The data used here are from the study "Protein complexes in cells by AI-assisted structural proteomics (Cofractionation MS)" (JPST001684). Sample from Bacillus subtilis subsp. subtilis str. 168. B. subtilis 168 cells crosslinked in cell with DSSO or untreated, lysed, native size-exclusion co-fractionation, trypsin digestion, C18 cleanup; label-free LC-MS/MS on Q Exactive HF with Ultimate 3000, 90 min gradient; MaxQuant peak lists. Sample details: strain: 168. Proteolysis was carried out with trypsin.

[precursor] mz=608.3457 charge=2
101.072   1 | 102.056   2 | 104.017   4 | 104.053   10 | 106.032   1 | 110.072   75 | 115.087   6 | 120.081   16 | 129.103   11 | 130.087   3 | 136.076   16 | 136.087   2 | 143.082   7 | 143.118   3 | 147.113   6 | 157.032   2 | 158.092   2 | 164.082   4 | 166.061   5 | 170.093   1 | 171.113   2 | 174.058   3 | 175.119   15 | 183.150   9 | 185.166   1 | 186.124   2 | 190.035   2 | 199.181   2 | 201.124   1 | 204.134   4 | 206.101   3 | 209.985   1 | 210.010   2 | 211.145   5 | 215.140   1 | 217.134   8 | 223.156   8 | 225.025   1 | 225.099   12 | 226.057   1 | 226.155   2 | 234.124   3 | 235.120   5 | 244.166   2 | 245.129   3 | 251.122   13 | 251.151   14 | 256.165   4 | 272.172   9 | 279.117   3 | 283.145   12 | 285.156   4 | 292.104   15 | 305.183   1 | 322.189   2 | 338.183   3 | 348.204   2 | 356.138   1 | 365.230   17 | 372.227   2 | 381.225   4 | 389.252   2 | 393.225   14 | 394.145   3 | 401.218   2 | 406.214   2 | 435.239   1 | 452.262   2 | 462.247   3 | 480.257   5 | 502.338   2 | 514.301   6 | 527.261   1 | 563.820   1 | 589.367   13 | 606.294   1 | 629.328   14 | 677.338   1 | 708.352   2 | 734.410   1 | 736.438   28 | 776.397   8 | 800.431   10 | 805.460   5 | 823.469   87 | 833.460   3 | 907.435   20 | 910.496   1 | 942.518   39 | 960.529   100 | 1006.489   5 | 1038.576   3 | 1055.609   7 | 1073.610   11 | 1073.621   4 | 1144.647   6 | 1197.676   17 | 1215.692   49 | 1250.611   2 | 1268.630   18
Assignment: AALHSFSLTLR
Est. probability: 0.99
Elemental formula: C55H90N16O15; Theoretical neutral mass: 1214.6772 Da; Error: -0.3 ppm; Intensity explained: 63%; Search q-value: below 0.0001; Protein's organism: Bacillus subtilis; Neutral mass: 1214.677 Da
Fragment assignments: 110.07 immonium H, 115.09 a2, 120.08 immonium F, 143.08 b2, 158.09 y1-NH3, 175.12 y1, 201.12 SL internal, 215.14 LT internal, 223.16 LH-CO internal, 225.10 HS internal, 251.15 LH internal, 256.17 b3, 322.19 ALH internal, 338.18 LHS internal, 365.23 a4, 372.23 y3-NH3, 389.25 y3, 393.23 b4, 452.26 a5, 462.25 b5-H2O, 480.26 b5, 502.34 y4, 563.82 y10-H2O^2, 589.37 y5, 736.44 y6, 805.46 y7-H2O, 823.47 y7, 942.52 y8-H2O, 960.53 y8, 1055.61 y9-H2O, 1073.61 y9, 1144.65 y10, 1215.69 precursor